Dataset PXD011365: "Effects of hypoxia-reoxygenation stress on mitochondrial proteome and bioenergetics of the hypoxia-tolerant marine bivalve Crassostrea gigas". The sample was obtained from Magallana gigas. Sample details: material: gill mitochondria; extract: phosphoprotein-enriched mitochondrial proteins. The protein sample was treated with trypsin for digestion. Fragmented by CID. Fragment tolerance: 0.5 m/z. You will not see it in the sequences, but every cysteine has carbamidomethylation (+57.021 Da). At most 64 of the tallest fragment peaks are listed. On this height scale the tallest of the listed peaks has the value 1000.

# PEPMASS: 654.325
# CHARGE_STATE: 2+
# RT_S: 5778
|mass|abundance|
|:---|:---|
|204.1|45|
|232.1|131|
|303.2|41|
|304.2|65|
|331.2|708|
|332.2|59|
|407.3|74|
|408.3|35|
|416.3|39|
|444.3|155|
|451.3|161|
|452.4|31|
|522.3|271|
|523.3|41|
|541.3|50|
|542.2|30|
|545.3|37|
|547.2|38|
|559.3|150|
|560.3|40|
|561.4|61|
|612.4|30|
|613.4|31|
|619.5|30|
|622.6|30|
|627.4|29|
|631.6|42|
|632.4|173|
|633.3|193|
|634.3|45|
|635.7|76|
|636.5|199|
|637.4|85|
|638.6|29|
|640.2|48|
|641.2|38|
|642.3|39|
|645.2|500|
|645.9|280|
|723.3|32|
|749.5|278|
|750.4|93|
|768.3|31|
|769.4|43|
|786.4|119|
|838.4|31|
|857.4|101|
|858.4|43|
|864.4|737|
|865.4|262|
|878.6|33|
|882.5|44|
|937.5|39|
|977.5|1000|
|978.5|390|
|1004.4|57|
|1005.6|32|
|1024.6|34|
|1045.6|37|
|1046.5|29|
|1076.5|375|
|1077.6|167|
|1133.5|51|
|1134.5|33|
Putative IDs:
#1 CAVLDVQAFER: 0.99
PTMs: only the fixed ones; Calculated monoisotopic mass: 1306.6340 Da; Bonds covered: 8 of 10; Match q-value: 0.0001; Precursor neutral mass: 1306.635 Da
Ions assigned: y2 = 304.2; y3 = 451.3; y4 = 522.3; y6 = 749.5; y7 = 864.4; y8 = 977.5; y9 = 1076.5; b2 = 232.1; b3 = 331.2; b4 = 444.3; b5 = 559.3; b7 = 786.4; b8 = 857.4; b9 = 1004.4; b10 = 1133.5; y5-H2O = 632.4; y5-NH3 = 633.3; b5-H2O = 541.3; b7-NH3 = 769.4; a2 = 204.1; a3 = 303.2; a4 = 416.3; p-H2O++ = 645.2; y3 iso1 = 452.4; y4 iso1 = 523.3; b5 iso1 = 560.3; y5-NH3 iso1 = 634.3; y6 iso1 = 750.4; b8 iso1 = 858.4; y7 iso1 = 865.4; y8 iso1 = 978.5; b9 iso1 = 1005.6; y9 iso1 = 1077.6; b10 iso1 = 1134.5